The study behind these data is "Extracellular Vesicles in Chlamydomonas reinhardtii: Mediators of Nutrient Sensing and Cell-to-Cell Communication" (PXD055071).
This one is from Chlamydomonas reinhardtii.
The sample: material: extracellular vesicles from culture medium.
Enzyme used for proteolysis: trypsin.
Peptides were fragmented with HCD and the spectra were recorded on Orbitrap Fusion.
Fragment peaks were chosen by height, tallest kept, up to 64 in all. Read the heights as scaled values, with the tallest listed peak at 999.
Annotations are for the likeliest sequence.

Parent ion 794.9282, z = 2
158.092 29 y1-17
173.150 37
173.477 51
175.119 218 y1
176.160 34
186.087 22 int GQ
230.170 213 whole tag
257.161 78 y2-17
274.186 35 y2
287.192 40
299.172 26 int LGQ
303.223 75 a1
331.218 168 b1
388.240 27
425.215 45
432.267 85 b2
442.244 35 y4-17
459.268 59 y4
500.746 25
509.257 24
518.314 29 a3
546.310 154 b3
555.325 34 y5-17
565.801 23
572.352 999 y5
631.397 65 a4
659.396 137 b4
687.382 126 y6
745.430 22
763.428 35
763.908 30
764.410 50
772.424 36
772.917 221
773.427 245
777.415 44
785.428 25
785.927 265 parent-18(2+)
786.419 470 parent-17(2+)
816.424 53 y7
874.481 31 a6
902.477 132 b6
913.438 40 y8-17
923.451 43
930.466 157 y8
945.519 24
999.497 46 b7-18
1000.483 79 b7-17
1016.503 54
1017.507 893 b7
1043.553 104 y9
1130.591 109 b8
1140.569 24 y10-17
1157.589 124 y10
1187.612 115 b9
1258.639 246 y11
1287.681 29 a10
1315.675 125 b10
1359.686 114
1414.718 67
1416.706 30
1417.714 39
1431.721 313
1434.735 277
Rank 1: [TMT6plex]-TTNLNEDLGQVR (very high, 99%)
PTMs: a TMT 6/10/11-plex tag on the N-terminus
Elemental formula: C63[13C]4H114N19[15N]O24
Share of listed intensity explained: 74%
Backbone bonds with an ion: 11 of 11
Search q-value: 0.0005
Observed mass: 1587.842 Da
Order not fixed by the main ion series: none